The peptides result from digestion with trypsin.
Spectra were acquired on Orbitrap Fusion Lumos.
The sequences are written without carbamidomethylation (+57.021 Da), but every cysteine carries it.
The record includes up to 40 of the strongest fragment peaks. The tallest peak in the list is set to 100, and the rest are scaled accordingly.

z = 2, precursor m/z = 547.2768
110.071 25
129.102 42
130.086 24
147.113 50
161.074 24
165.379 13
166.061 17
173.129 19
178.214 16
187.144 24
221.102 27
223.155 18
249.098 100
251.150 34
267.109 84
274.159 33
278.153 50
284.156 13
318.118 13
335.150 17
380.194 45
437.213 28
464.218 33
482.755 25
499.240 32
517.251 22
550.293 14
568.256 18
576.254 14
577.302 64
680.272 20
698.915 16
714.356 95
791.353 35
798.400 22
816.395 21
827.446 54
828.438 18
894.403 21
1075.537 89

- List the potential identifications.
  EHIHIGEMK, confident

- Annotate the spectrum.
  147.113	y1 +K
278.153	y2 +M
464.218	y4 +GE
577.302	y5 +I
714.356	y6 +H
827.446	y7 +I
482.755	y8 2+ +H
267.109	b2 +EH
380.194	b3 +I
517.251	b4 +H
816.395	b7 +IGE
129.102	y1-H2O
130.086	y1-NH3
249.098	b2-H2O
499.240	b4-H2O
223.155	internal HI-CO
251.150	internal HI
437.213	internal HIGE
110.071	immonium H

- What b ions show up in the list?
  b2, b3, b4 and b7.

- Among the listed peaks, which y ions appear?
  y1, y2, y4, y5, y6, y7 and y8.

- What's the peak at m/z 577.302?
  The m/z 577.302 peak is y5, meaning the last 5 residues (IGEMK), charge 1+.

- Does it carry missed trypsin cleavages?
  No missed cleavages.